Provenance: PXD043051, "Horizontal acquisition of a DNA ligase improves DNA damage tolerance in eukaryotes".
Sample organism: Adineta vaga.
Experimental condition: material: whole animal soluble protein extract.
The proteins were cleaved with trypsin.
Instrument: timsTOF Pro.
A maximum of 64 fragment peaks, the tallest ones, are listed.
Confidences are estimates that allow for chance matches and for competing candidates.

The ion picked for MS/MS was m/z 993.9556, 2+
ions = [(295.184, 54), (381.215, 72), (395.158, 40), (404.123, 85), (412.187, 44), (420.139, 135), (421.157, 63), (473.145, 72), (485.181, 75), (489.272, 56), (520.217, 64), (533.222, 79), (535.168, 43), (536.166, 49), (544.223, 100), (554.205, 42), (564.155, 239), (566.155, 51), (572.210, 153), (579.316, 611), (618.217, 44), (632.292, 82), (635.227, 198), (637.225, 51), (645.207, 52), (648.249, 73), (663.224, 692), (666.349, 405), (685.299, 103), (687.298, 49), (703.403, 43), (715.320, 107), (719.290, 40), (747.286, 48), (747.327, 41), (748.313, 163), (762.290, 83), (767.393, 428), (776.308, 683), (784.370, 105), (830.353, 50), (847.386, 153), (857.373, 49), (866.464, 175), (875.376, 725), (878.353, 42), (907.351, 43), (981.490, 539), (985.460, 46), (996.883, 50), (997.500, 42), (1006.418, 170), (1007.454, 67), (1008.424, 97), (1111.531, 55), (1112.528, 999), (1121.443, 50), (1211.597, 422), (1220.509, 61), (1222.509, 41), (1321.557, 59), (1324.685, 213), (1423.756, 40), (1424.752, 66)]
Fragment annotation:
381.215 y(3)
404.123 b(4)
420.139 int(C[Carbamidomethyl]C[Carbamidomethyl]V)
533.222 int(C[Carbamidomethyl]C[Carbamidomethyl]VL)
535.168 int(DC[Carbamidomethyl]C[Carbamidomethyl]V)
564.155 b(5)
579.316 y(5)
635.227 a(6)
645.207 b(6)-H2O
663.224 b(6)
666.349 y(6)
748.313 a(7)
767.393 y(7)
776.308 b(7)
847.386 a(8)
857.373 b(8)-H2O
866.464 y(8)
875.376 b(8)
981.490 y(9)
1006.418 b(9)
1112.528 y(10)
1121.443 b(10)
1211.597 y(11)
1220.509 b(11)
1321.557 b(12)
1324.685 y(12)
1423.756 y(13)
1424.752 y(13) iso1
Putative peptide: GADC[Carbamidomethyl]C[Carbamidomethyl]VLVMDVTSPTSFK
Estimated confidence: confident, 99%
Other candidates: n/a
Elemental formula: C83H135N21O29S3; Monoisotopic mass: 1985.8897 Da; Matched intensity: 77%; Cleavages seen: 11 of 17; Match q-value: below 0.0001; Neutral mass: 1985.897 Da